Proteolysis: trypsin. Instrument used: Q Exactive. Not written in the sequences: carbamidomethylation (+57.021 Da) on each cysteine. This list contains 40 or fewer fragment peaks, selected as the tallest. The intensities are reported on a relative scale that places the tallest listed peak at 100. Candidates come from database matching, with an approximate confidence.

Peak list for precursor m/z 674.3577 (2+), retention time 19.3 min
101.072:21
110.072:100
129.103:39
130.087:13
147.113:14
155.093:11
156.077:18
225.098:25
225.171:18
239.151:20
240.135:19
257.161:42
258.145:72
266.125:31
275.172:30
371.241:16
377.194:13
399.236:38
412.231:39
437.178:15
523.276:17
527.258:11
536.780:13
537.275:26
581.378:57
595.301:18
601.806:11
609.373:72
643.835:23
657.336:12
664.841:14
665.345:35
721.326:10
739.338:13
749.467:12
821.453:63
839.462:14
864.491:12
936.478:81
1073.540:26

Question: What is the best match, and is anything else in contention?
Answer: RIEPIPDN(+0.98)HQK 99%

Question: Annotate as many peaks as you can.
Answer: 147.113 (y1+), 275.172 (y2+), 412.231 (y3+), 527.258 (y4+), 739.338 (y6+), 399.236 (b3+), 609.373 (b5+), 821.453 (b7+), 936.478 (b8+), 1073.540 (b9+), 537.275 (b9++), 129.103 (y1-H2O+), 130.087 (y1-NH3+), 257.161 (y2-H2O+), 258.145 (y2-NH3+), 721.326 (y6-H2O+), 371.241 (a3+), 581.378 (a5+), 665.345 (precursor-H2O++), 266.125 (internal-HQ), 101.072 (Q immonium), 110.072 (H immonium)

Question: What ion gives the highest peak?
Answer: The ion at m/z 110.072 is H immonium, corresponding to the immonium ion of histidine.

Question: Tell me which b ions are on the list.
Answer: b3, b5, b7, b8 and b9.

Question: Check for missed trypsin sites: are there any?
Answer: 1 missed, following R1.

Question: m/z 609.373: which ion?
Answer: The ion b5+ gives the peak at m/z 609.373; it corresponds to the first 5 residues (RIEPI), charge 1+.